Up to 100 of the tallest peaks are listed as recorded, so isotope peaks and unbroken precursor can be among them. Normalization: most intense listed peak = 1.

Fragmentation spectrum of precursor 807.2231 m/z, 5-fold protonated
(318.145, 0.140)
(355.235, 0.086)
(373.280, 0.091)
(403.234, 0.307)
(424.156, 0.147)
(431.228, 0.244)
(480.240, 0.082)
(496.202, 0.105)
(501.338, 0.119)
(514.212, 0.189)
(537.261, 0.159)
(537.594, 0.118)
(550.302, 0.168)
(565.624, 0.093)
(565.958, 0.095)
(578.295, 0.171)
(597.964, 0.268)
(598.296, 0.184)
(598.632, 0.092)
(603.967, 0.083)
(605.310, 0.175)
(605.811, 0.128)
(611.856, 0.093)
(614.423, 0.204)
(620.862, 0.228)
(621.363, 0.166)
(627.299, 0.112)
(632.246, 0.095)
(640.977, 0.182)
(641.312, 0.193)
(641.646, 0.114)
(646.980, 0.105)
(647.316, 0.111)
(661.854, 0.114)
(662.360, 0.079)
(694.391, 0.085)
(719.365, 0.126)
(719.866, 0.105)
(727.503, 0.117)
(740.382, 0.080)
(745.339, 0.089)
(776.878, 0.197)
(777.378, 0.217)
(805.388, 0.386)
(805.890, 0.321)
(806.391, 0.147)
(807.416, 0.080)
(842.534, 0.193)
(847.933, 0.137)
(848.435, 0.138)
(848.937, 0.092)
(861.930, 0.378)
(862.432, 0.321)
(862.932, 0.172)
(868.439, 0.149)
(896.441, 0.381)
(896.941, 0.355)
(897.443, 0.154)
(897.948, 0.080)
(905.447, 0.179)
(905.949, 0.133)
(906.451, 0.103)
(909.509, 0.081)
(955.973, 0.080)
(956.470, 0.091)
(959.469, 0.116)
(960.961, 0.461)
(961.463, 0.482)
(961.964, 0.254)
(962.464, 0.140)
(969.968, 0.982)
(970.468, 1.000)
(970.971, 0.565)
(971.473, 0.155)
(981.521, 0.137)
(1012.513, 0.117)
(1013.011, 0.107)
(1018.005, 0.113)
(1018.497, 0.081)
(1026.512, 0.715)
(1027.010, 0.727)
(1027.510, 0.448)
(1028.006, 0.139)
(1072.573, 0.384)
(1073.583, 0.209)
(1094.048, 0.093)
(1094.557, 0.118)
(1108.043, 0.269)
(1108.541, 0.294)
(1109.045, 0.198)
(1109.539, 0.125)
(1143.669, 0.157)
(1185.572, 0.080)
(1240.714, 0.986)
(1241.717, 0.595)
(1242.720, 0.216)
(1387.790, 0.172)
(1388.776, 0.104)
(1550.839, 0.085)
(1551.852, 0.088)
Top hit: H(cam)NDAHLTLIHIDDGLSELYPGIYFPATEDILQLLK - more likely than not, 65% or (cam)-HNDAHLTLIHIDDGLSELYPGIYFPATEDILQLLK - less likely, 5%
These differ only in where the modification sits.
Precursor neutral mass: 4031.079 Da
Assigned peaks for the first candidate: 318.15 [int(YPG)]; 355.24 [int(ILQ)]; 373.28 [y3]; 424.16 [b3]; 431.23 [int(LYPG)]; 480.24 [b8++]; 501.34 [y4]; 514.21 [int(PATED)]; 537.26 [b14+++]; 537.59 [b14+++ isotope]; 578.30 [int(PGIYF)]; 603.97 [b16+++]; 605.31 [b10++]; 605.81 [b10++ isotope]; 611.86 [y11-H2O++]; 614.42 [y5]; 620.86 [y11++]; 621.36 [y11++ isotope]; 627.30 [int(PATEDI)]; 632.25 [b5]; 646.98 [b17+++]; 647.32 [b17+++ isotope]; 661.85 [b11++]; 662.36 [b11++ isotope]; 694.39 [y12++]; 719.37 [b12++]; 719.87 [b12++ isotope]; 727.50 [y6]; 745.34 [b6]; 776.88 [b13++]; 777.38 [b13++ isotope]; 805.39 [b14++]; 805.89 [b14++ isotope]; 806.39 [b14++ 2nd isotope]; 842.53 [y7]; 861.93 [b15++]; 862.43 [b15++ isotope]; 862.93 [b15++ 2nd isotope]; 896.44 [b16-H2O++]; 896.94 [b16-H2O++ isotope]; 897.44 [b16-H2O++ 2nd isotope]; 897.95 [b16-H2O++ 3rd isotope]; 905.45 [b16++]; 905.95 [b16++ isotope]; 906.45 [b16++ 2nd isotope]; 909.51 [y16++]; 959.47 [b8]; 960.96 [b17-H2O++]; 961.46 [b17-H2O++ isotope]; 961.96 [b17-H2O++ 2nd isotope]; 962.46 [b17-H2O++ 3rd isotope]; 969.97 [b17++]; 970.47 [b17++ isotope]; 970.97 [b17++ 2nd isotope]; 971.47 [b17++ 3rd isotope]; 1018.01 [b18-NH3++]; 1026.51 [b18++]; 1027.01 [b18++ isotope]; 1027.51 [b18++ 2nd isotope]; 1028.01 [b18++ 3rd isotope]; 1108.04 [b19++]; 1108.54 [b19++ isotope]; 1109.05 [b19++ 2nd isotope]; 1109.54 [b19++ 3rd isotope]; 1143.67 [y10]; 1240.71 [y11]; 1241.72 [y11 isotope]; 1242.72 [y11 2nd isotope]; 1387.79 [y12]; 1550.84 [y13]; 1551.85 [y13 isotope]

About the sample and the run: The sample was prepared from Escherichia coli. The protease used was trypsin. Instrument: Q Exactive, HCD.